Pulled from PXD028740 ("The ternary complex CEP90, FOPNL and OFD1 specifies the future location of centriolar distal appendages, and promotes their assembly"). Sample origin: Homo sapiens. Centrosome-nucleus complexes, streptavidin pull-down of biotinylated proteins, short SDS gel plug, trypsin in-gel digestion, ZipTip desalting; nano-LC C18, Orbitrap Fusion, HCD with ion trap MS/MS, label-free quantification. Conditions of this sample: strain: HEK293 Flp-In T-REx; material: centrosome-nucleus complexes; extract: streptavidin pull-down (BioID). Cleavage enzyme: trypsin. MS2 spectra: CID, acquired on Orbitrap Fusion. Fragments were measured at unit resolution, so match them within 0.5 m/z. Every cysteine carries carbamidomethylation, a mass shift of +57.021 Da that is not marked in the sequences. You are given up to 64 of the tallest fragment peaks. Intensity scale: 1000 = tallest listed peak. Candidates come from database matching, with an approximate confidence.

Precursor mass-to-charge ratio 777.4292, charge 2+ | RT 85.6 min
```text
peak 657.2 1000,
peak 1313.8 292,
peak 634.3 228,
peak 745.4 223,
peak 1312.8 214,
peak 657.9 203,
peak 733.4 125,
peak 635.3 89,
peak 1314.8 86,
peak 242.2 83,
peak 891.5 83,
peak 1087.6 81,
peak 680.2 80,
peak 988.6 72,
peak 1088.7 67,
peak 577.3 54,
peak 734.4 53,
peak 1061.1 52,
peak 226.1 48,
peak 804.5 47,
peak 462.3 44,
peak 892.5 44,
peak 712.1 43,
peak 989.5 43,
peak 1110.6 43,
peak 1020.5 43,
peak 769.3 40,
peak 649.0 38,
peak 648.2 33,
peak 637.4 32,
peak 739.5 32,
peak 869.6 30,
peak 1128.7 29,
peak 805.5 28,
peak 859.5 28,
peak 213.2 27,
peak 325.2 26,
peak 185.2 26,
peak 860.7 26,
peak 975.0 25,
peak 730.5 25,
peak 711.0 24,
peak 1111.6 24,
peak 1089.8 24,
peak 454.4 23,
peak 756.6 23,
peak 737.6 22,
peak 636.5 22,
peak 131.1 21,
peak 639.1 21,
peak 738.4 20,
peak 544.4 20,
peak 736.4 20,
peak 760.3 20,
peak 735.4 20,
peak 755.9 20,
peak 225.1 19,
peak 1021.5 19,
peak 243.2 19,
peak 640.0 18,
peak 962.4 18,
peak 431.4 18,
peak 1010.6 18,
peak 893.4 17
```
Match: LQPQVEESVLNLGK (very strong)
Calculated monoisotopic mass: 1552.8461 Da
Precursor error: -1.4 ppm
Bonds covered: 7 of 13
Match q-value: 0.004
Source protein: Nucleolar protein 56 (NOP56, O00567)
Protein positions: 28-41
Neutral mass: 1552.844 Da
Order not shown by the fragments: L1-Q2, P3-Q4, S8-V9, N11-K14
Matched peaks:
- y4, 431.4
- y5 +L, 544.4
- y7 +SV, 730.5
- y8 +E, 859.5
- y9 +E, 988.6
- y10 +V, 1087.6
- y12 +PQ, 1312.8
- y12^2, 657.2
- b2 +LQ, 242.2
- b9, 1010.6
- b2-17, 225.1
- y9 isotope, 989.5
- y10 isotope, 1088.7